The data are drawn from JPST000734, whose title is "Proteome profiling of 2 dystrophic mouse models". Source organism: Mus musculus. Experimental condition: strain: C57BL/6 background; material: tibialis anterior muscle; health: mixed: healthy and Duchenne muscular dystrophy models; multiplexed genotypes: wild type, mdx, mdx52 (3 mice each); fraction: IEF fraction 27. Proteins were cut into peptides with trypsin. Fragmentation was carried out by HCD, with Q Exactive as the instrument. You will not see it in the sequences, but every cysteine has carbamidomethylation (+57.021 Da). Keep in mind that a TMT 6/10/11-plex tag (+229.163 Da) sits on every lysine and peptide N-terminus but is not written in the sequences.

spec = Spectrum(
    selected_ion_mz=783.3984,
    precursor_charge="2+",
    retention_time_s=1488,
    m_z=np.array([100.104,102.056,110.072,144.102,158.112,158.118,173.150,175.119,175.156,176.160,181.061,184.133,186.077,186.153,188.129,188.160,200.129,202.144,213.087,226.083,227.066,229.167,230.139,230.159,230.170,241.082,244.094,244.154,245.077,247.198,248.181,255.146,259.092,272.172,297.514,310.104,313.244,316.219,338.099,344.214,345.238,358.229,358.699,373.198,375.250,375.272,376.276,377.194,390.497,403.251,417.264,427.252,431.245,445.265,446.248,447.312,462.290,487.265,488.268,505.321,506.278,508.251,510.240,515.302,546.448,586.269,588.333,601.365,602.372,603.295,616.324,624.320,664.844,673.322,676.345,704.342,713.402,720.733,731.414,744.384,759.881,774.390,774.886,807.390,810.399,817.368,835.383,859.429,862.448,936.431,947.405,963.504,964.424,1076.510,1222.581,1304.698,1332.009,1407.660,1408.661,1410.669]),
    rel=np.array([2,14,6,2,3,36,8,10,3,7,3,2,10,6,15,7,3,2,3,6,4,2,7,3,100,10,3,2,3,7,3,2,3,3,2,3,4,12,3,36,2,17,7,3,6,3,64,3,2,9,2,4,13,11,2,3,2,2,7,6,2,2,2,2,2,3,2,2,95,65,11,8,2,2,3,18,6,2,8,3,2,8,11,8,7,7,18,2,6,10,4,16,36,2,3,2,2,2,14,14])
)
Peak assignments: 376.28 = y1 +K, 505.32 = y2 +E, 602.37 = y3 +P, 731.41 = y4 +E, 862.45 = y5 +M, 963.50 = y6 +T, 1222.58 = y9 +SGD, 344.21 = b1 +N, 431.25 = b2 +S, 488.27 = b3 +G, 603.30 = b4 +D, 704.34 = b5 +T, 835.38 = b6 +M, 964.42 = b7 +E, 713.40 = y4-H2O, 586.27 = b4-NH3, 817.37 = b6-H2O, 947.41 = b7-NH3, 316.22 = a1, 403.25 = a2, 676.35 = a5, 807.39 = a6, 936.43 = a7, 774.39 = parent-H2O++, 774.89 = parent-NH3++, 102.06 = Imm-E, 230.17 = whole tag
Best hit: NSGDTMEPEK (confidence 0.99)
Source protein: Dynein axonemal assembly factor 5 (Dnaaf5, B9EJR8) | Protein positions: 729-738 | Species: Mus musculus | Neutral mass: 1564.782 Da